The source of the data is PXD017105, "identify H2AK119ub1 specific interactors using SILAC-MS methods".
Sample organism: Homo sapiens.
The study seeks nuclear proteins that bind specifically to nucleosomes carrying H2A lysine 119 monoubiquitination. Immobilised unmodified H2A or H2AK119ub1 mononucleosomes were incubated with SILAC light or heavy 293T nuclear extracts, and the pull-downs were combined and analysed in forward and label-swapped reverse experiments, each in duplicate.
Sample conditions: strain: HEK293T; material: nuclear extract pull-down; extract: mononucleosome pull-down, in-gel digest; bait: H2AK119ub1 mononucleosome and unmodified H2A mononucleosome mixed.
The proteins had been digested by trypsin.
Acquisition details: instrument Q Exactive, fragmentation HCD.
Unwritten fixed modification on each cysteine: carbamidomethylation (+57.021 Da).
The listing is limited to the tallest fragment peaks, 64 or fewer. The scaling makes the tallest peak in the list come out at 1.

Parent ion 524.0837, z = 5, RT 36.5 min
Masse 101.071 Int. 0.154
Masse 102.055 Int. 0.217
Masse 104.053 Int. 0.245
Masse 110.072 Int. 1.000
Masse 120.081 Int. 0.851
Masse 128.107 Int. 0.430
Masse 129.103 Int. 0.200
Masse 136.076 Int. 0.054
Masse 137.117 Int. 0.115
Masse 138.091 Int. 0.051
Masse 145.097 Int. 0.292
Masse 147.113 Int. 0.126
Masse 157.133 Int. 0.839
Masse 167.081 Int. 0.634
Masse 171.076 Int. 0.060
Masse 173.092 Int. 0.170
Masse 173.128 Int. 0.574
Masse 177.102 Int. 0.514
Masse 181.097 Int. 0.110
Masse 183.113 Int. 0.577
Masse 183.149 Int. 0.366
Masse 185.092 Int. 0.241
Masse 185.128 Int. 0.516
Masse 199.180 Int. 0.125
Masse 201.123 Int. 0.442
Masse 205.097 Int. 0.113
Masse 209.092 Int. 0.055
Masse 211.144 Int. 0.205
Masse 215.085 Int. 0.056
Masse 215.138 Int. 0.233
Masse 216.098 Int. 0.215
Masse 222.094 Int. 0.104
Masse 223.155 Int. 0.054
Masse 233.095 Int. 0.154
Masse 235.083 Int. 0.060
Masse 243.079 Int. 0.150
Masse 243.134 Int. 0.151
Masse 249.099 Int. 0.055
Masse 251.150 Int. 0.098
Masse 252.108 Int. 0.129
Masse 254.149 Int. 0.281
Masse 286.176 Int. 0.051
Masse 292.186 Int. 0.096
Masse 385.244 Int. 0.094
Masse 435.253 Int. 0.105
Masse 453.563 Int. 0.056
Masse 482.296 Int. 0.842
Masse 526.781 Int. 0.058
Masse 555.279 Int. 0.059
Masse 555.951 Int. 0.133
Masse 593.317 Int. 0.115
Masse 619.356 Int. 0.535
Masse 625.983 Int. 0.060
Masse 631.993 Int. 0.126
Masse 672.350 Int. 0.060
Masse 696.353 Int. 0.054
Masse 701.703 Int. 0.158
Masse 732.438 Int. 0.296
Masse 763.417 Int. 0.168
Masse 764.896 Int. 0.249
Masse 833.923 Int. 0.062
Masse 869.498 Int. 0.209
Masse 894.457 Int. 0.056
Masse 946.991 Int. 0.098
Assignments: 185.128: y_1 +R(+10.01), 482.296: y_4 +PSL, 619.356: y_5 +H, 732.438: y_6 +L, 869.498: y_7 +H, 435.253: y_7++, 593.317: y_10++ +STQ, 672.350: y_12++ +SA, 764.896: y_15++ +GGA, 555.951: y_16+++ +H, 946.991: y_18++ +IN, 701.703: y_20+++ +PI, 201.123: b_2 +VT, 385.244: b_4 +AI, 183.113: b_2-H2O, 254.149: b_3-H2O, 173.128: a_2, 145.097: internal-TA-CO, 167.081: internal-PS-H2O, 173.092: internal-TA, 183.149: internal-PI-CO, 185.092: internal-PS, 211.144: internal-PI, 215.138: internal-IE-CO, 216.098: internal-GAS, 223.155: internal-HL-CO, 243.134: internal-IE, 251.150: internal-HL, 252.108: internal-NH, 286.176: internal-TAI, 101.071: Imm-Q, 102.055: Imm-E, 110.072: Imm-H
Plausible peptides:
  VTAIEPIINHGGASASTQHLHPSLR(+10.01) (almost certain)
Modified residues: a heavy SILAC label on R25 | Monoisotopic mass: 2615.3808 Da | Mass error: +0.5 ppm | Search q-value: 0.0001 | Protein match: Protein ELYS (AHCTF1, Q8WYP5) | Location: 126-150 | Measured neutral mass: 2615.382 Da | Stretches of unproven order: V1-T2, A3-I4, P6-I7, I8-N9, G11-A13, S14-A15, S16-Q18, P22-L24